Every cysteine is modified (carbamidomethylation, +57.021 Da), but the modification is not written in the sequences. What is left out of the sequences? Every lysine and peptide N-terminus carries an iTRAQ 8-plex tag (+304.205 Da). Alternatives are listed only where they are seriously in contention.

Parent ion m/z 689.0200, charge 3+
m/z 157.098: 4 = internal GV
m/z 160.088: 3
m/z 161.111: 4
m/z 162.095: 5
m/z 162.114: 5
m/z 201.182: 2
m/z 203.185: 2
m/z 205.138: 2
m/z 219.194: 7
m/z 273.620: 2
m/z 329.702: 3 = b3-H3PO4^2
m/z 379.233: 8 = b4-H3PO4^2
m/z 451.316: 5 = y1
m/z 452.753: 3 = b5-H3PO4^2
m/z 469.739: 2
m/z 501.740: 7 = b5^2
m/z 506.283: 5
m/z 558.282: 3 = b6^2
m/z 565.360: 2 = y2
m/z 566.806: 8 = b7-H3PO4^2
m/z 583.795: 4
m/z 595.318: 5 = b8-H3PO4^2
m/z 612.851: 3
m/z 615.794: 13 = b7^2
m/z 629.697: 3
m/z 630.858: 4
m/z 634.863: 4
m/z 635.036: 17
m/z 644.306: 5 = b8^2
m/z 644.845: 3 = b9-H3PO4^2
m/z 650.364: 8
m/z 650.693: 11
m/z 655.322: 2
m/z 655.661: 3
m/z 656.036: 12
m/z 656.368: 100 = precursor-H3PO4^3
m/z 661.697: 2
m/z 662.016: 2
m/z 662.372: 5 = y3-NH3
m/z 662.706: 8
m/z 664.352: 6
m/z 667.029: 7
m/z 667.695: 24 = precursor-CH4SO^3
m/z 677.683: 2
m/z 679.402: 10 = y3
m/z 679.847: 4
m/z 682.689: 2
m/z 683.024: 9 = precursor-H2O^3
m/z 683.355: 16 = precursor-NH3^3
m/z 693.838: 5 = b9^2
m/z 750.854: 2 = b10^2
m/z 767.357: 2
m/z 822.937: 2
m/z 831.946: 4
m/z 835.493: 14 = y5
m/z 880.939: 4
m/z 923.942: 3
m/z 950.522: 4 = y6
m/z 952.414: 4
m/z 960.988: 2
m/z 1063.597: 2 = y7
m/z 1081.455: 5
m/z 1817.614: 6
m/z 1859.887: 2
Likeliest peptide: RQS(ph)VM(ox)LDGVNNK [90%]
Theoretical neutral mass: 2064.0648 Da; Mass error: -12.9 ppm; Share of listed intensity explained: 60%; Backbone bonds with an ion: 7 of 11; Observed mass: 2064.038 Da; Stretches of unproven order: R1-M5

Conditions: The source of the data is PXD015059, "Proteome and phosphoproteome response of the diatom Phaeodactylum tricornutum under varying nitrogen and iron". Species: Phaeodactylum tricornutum. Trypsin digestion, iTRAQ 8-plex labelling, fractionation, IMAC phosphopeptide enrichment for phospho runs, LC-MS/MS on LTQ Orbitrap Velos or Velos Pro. Conditions of this sample: material: cells; fraction: fraction 4. The instrument used was LTQ Orbitrap Velos.